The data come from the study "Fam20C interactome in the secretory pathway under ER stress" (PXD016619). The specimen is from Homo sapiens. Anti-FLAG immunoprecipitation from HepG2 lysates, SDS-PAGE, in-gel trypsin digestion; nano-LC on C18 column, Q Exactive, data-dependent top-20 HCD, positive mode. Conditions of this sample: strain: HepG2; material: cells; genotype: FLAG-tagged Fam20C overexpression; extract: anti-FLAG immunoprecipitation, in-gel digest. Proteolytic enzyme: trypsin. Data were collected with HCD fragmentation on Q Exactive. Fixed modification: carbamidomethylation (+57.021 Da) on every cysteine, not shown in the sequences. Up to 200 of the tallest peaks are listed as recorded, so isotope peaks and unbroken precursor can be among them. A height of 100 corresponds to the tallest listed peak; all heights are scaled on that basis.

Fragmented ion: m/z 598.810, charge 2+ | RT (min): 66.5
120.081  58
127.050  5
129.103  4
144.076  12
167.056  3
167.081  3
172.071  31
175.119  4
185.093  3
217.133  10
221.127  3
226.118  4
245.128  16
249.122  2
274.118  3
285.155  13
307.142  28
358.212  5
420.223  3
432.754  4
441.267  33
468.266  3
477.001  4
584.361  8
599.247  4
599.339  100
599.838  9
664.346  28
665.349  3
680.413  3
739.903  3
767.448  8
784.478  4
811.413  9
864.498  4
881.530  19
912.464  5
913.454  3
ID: NGLTFPFICK [high]
Elemental formula: C56H85N13O14S
Share of listed intensity explained: 50%
Source protein: Inositol-tetrakisphosphate 1-kinase (ITPK1, Q13572)
Protein positions: 148-157
Observed mass: 1195.605 Da
Peaks accounted for: 120.081 F immonium, 172.071 b2, 307.142 y2, 664.346 y5, 245.128 internal-FP, 285.155 b3, 144.076 a2, 217.133 internal-FP-CO, 811.413 y6, 912.464 y7, 358.212 internal-PFI, 129.103 y1-H2O, 665.349 y5 isotope, 420.223 y3, 221.127 internal-TF-CO, 249.122 internal-TF